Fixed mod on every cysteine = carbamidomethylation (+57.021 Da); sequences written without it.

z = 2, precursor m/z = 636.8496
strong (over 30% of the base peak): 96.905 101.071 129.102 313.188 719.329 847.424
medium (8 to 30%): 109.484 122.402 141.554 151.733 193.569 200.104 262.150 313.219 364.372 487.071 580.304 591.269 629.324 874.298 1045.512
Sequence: LAQLKQEAESR
Assignment confidence: near certain
PTMs: none
Molecular formula: C53H93N17O19
Monoisotopic mass: 1271.6834 Da
Explained intensity: 53%
Bond coverage: 6 of 10
Fragment matches:
101.071,Imm-Q
200.104,int. AQ
262.150,y(2)
313.188,b(3)
580.304,y(10)++
591.269,y(5)
719.329,y(6)
847.424,y(7)

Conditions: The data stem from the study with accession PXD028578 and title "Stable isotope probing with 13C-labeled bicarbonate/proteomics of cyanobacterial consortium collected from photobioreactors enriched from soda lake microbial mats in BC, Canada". Stable isotope probing with 13C-bicarbonate combined with metaproteomics was used to follow carbon transfer from the cyanobacterium Candidatus Phormidium alkaliphilum to heterotrophic members of an alkaliphilic soda-lake consortium. Cultures from a stirred photobioreactor received 2% 13C bicarbonate under a 16:8 h light:dark cycle. Samples were taken initially and at the end of each day and night over two days. Protein cleavage by trypsin. Data were collected with HCD fragmentation on Q Exactive.